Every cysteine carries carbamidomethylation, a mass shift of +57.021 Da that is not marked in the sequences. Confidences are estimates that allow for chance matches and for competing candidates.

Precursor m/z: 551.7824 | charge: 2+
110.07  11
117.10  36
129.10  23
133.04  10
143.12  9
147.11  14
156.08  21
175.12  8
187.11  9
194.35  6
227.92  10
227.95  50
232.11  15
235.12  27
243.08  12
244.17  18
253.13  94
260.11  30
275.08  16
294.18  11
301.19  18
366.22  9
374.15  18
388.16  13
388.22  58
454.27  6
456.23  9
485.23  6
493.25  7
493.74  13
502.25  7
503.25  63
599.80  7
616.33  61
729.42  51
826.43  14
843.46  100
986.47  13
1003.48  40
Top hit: VCNLIDSGPK (prob. 0.99)
PTMs: only the fixed ones
Molecular formula: C46H79N13O16S
Error: +1.3 ppm
Observed mass: 1101.550 Da
Order taken from the database: none
Assignments:
- y1-H2O, 129.10
- imm C(cam), 133.04
- y1, 147.11
- a2, 232.11
- y2, 244.17
- b2, 260.11
- int CN, 275.08
- y3, 301.19
- b3, 374.15
- int CNL, 388.16
- y4, 388.22
- y5-H2O, 485.23
- y9-H2O^2+, 493.25
- y9-NH3^2+, 493.74
- y5, 503.25
- y6, 616.33
- y7, 729.42
- y8-NH3, 826.43
- y8, 843.46
- y9, 1003.48

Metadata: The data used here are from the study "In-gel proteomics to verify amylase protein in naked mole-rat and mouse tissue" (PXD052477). The study's record names Mus musculus and Heterocephalus glaber. Experimental condition: extract: in-gel tryptic digest. Proteolysis: trypsin. For these measurements the instrument was Orbitrap Exploris 480 and fragmentation was done by HCD.